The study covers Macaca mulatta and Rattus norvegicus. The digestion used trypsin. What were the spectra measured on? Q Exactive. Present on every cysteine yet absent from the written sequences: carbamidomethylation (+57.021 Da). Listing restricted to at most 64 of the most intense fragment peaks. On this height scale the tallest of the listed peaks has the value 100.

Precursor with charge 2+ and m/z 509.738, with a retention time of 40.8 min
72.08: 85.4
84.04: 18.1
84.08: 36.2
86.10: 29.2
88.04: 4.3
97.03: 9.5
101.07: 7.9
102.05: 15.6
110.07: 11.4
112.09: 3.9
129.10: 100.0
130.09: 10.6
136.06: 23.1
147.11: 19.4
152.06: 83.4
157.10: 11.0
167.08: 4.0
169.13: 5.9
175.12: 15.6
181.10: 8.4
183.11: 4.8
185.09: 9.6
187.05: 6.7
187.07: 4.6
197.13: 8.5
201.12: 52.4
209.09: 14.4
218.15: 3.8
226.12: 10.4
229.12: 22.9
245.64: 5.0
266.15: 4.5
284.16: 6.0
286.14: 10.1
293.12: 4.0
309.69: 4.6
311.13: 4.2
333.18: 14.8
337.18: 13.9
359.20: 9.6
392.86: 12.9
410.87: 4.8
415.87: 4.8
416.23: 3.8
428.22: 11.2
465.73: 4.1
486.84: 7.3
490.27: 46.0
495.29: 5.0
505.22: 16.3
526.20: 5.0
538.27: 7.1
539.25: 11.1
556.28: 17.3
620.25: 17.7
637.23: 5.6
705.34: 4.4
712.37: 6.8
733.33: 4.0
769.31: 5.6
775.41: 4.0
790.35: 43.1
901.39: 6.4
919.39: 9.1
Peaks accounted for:
mz,ion
147.11,y1 +K
333.18,y3 +GE
505.22,y5 +GD
620.25,y6 +D
733.33,y7 +L
790.35,y8 +G
919.39,y9 +E
229.12,b2 +VE
286.14,b3 +G
129.10,y1-H2O
130.09,y1-NH3
901.39,y9-H2O
201.12,a2
72.08,V immonium
84.04,E-H2O immonium
84.08,K-NH3 immonium
86.10,L/I immonium
88.04,D immonium
102.05,E immonium
Candidates, best first:
1) VEGLDGDGEK: confident
Modifications: none
Elemental formula: C41H67N11O19
Matched intensity: 53%
From protein: Alpha-2-macroglobulin receptor-associated protein (Lrpap1, Q99068)
Protein positions: 101-110
Measured neutral mass: 1017.461 Da